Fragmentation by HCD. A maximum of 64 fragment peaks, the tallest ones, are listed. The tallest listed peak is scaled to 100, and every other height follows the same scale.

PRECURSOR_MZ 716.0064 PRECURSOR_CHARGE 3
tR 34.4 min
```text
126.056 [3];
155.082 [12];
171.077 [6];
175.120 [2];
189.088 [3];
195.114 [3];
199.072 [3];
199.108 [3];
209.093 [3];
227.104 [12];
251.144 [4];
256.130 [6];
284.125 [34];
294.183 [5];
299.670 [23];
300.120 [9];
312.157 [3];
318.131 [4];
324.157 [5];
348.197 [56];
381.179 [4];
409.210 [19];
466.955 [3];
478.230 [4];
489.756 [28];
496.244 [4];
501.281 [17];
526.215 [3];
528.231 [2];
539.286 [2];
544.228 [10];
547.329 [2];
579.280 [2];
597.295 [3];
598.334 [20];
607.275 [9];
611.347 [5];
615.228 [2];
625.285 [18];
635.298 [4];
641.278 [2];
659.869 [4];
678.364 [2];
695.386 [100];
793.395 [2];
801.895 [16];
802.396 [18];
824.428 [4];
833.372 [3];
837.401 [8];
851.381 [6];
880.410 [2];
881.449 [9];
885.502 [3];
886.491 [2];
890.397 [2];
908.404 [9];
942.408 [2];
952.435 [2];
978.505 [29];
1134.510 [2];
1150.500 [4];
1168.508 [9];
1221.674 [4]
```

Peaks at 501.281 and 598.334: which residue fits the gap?
The residue matching the gap of 97.053 is proline (P), residue mass 97.053.

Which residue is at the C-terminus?
That is arginine (R).

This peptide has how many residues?
It contains 21 residues.

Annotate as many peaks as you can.
* 175.120 = y1
* 501.281 = y5
* 251.144 = y5^2+
* 598.334 = y6
* 299.670 = y6^2+
* 695.386 = y7
* 348.197 = y7^2+
* 824.428 = y8
* 881.449 = y9
* 978.505 = y10
* 489.756 = y10^2+
* 801.895 = y16^2+
* 189.088 = b2
* 318.131 = b3
* 544.228 = b5
* 641.278 = b6
* 837.401 = b8
* 952.435 = b9
* 1168.508 = b11
* 678.364 = y7-NH3
* 171.077 = b2-H2O
* 300.120 = b3-H2O
* 526.215 = b5-H2O
* 1150.500 = b11-H2O
* 155.082 = internal PG
* 195.114 = internal PP
* 199.108 = internal EP-CO
* 209.093 = internal EP-H2O
* 227.104 = internal EP
* 256.130 = internal PAS
* 284.125 = internal EPG
* 294.183 = internal PPV
* 312.157 = internal PVD
* 324.157 = internal PEP
* 381.179 = internal PGEP
* 409.210 = internal PPVD
* 478.230 = internal PGEPP
* 496.244 = internal PPVDS
* 528.231 = internal PVDSE
* 625.285 = internal PPVDSE
* 802.396 = y16^2+ isotope

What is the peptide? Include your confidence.
TSEPEPPVDSEPGEPPPASAR
Confidence: near certain, 99%

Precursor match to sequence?
The calculated m/z equals 716.0027; accordingly, the error equals +5.2 ppm.

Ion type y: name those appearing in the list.
y1, y5, y6, y7, y8, y9, y10 and y16.

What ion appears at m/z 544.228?
At m/z 544.228: b5, corresponding to the first 5 residues (TSEPE), charge 1+.